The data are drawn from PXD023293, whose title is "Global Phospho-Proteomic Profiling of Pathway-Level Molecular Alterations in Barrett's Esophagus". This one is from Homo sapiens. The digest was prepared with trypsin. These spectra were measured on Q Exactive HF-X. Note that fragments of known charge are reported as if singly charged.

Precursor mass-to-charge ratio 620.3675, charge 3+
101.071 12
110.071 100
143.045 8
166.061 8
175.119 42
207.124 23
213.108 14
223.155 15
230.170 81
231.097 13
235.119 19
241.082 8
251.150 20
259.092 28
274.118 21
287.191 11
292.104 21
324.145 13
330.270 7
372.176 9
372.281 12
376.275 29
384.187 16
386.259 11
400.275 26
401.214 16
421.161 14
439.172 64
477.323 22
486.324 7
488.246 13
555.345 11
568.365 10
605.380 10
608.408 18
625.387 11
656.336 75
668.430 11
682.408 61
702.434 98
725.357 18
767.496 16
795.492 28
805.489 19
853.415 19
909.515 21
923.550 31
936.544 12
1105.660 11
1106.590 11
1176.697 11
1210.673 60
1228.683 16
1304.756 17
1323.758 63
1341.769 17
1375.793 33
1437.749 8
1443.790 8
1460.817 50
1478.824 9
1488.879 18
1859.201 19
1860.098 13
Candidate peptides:
  [+229.1629]-GLPAGGIQPHPQTK[+229.1629]: confident
Formula: C78[13C]8H141N21[15N]2O22; Theoretical neutral mass: 1858.0831 Da; Precursor mass error: -1.3 ppm; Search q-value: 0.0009; Protein: CD2-associated protein (CD2AP, Q9Y5K6); Residues: 89-102; Species: Homo sapiens; Precursor neutral mass: 1858.081 Da; Termini: one end was not made by the enzyme
Annotation:
ion	m/z
imm Q	101.071
imm H	110.071
cleaved tag	230.170
b1	287.191
a2	372.281
y1	376.275
b2	400.275
y2	477.323
b4	568.365
y3	605.380
b5	625.387
b6	682.408
y4	702.434
a7	767.496
b7	795.492
b8	923.550
y6	936.544